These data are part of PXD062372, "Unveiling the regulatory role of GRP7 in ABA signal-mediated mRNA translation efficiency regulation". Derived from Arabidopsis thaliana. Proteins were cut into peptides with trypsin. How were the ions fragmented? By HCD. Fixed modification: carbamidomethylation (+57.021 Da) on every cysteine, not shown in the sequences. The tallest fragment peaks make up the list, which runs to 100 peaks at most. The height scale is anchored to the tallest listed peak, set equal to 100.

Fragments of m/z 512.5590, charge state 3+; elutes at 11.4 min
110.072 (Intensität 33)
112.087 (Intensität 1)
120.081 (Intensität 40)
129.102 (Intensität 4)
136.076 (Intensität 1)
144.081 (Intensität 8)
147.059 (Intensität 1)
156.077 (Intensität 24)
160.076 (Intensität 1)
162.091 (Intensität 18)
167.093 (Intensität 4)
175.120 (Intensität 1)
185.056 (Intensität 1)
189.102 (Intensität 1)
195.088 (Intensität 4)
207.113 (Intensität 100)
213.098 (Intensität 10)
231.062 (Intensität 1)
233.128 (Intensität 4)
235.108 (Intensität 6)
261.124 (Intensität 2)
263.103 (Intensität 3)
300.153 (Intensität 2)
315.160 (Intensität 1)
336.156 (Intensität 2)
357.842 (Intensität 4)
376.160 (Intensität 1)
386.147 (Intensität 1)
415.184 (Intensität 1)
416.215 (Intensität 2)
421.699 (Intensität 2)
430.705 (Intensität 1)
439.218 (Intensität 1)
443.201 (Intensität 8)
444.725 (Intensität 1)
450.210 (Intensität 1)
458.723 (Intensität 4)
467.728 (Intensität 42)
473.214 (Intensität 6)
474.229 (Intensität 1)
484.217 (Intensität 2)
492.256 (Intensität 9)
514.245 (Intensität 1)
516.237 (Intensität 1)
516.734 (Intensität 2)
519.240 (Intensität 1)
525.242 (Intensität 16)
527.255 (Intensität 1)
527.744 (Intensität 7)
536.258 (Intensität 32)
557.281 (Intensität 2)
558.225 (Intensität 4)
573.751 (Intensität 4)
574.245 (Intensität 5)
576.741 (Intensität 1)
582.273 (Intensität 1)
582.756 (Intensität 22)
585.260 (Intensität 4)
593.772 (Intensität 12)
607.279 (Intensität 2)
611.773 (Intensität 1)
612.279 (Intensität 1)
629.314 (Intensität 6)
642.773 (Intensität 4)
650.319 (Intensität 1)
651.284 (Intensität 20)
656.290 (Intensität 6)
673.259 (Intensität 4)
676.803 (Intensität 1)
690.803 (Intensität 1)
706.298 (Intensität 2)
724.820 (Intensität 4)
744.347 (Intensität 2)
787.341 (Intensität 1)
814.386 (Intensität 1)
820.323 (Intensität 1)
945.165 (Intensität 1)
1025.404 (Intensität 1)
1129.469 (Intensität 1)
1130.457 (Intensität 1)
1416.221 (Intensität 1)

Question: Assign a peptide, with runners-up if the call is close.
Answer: SFDDGNRDRPYGH
Match probability: 0.99
Next best: nothing close

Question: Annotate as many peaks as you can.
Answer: [(207.11, "a(2)"), (120.08, "immonium F"), (110.07, "immonium H"), (536.26, "y(9)^2"), (156.08, "y(1)"), (651.28, "y(11)^2"), (593.77, "y(10)^2"), (213.10, "y(2)"), (443.20, "int DGNR"), (527.74, "y(9)-NH3^2"), (473.21, "y(4)"), (629.31, "y(5)"), (235.11, "b(2)"), (724.82, "y(12)^2"), (195.09, "y(2)-H2O"), (642.77, "y(11)-NH3^2"), (585.26, "y(10)-NH3^2"), (233.13, "int PY-CO"), (263.10, "int FD"), (744.35, "y(6)"), (261.12, "int PY"), (231.06, "int DD"), (527.26, "y(9)-H2O^2"), (136.08, "immonium Y"), (112.09, "immonium R-NH3"), (690.80, "b(12)^2"), (315.16, "y(5)^2"), (376.16, "y(3)")]

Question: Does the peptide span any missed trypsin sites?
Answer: Missed after R7; count 1.

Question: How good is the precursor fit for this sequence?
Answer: Theoretical m/z = 512.5589, thus error = +0.2 ppm.